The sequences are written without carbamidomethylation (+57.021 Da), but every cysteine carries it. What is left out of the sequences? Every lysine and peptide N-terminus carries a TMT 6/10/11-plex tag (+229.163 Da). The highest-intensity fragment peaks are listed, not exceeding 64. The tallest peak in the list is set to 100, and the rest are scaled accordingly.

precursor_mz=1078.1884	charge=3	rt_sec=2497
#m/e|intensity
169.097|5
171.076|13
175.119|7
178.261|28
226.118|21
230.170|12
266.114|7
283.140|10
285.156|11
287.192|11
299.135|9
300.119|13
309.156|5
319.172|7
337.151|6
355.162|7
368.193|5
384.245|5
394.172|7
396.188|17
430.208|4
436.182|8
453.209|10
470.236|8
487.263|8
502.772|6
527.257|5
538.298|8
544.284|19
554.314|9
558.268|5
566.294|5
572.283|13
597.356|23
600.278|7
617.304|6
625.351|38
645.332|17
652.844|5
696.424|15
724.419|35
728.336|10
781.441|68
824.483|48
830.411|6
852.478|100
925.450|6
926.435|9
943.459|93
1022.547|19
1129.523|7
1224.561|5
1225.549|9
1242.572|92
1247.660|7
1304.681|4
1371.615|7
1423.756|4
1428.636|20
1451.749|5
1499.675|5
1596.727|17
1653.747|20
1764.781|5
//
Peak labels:
  169.10 internal-PA
  171.08 internal-P(ox)G
  175.12 y1
  226.12 internal-PQ
  230.17 intact tag
  283.14 internal-GPQ
  285.16 internal-GAVG
  287.19 b1
  299.14 internal-P(ox)GQ
  300.12 internal-GEP(ox)
  319.17 y3
  355.16 internal-PAGE
  384.25 b2
  396.19 internal-P(ox)GPQ
  430.21 internal-PQGF
  453.21 internal-P(ox)GPQG
  470.24 y5-NH3
  487.26 y5
  527.26 y6-NH3
  544.28 y6
  554.31 b4
  558.27 internal-PQGFQ
  597.36 a5
  600.28 internal-P(ox)GPQGF
  625.35 b5
  645.33 y7
  696.42 a6
  724.42 b6
  781.44 b7
  824.48 a8
  830.41 y9
  852.48 b8
  925.45 y10-H2O
  926.44 y10-NH3
  943.46 y10
  1022.55 b10
  1129.52 y12
  1224.56 y13-H2O
  1225.55 y13-NH3
  1242.57 y13
  1247.66 b12
  1304.68 b13
  1371.62 y14
  1423.76 a14
  1428.64 y15
  1451.75 b14
  1499.68 y16
  1596.73 y17
  1653.75 y18
  1764.78 y19-NH3
Match: GPP(ox)GAVGAP(ox)GPQGFQGPAGEP(ox)GEP(ox)GQTGPAGSR
Probability: 70%
Measured neutral mass: 3231.543 Da

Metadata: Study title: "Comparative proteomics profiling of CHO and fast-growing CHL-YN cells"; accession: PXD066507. The sample was obtained from Cricetulus griseus. Sample details: tmt channels: CHO-K1-IgG cells, CHL-YN-IgG cells, lung tissue (triplicates); fraction: 12. Proteolytic enzyme: trypsin. Fragmentation by HCD; spectra measured on Orbitrap Fusion Lumos.